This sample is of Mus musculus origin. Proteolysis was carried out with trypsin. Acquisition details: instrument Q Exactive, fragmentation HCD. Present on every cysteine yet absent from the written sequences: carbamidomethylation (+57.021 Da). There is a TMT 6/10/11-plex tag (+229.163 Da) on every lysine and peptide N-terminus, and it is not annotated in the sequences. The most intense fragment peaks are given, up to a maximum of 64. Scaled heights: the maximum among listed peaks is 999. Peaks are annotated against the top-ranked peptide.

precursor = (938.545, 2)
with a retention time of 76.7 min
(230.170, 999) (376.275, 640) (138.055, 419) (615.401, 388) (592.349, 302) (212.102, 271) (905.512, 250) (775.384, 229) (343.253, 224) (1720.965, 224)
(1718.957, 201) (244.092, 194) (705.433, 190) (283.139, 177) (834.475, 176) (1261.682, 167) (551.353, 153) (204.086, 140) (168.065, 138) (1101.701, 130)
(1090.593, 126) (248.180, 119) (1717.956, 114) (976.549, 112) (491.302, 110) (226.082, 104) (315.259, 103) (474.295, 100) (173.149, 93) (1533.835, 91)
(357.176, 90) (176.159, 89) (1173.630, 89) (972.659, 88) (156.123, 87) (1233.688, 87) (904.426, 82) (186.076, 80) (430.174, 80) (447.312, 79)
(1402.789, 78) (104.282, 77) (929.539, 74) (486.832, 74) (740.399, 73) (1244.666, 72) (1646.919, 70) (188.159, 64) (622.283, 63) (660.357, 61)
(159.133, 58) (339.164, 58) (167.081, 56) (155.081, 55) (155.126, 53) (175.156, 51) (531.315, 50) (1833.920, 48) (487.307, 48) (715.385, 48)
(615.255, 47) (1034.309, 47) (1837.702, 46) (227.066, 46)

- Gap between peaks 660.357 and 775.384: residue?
  Measured gap 115.027 versus residue mass 115.027: a match to aspartate (D).

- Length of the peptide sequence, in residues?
  The peptide is 11 residues long.

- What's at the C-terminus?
  Lysine, symbol K.

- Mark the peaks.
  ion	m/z
y1	376.275
y2	447.312
y4	615.401
y5	972.659
y5^2	486.832
y6	1101.701
y6^2	551.353
y9	1402.789
y10	1533.835
b1	343.253
b2	474.295
b3	531.315
b4	660.357
b5	775.384
b6	904.426
b7	1261.682
b9^2	715.385
b7-NH3	1244.666
a1	315.259
a7	1233.688
parent-H2O^2	929.539
tag ion	230.170

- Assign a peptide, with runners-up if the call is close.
  LMGEDEKPAAK
Estimated confidence: confident

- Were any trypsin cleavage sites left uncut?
  None were missed.

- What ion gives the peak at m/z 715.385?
  Ion: b9^2. m/z: 715.385. Corresponds to the first 9 residues (LMGEDEKPA), charge 2+.

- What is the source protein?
  Prefoldin subunit 2 (Pfdn2, O70591), residues 126 to 136.

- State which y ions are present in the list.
  y1, y2, y4, y5, y6, y9 and y10.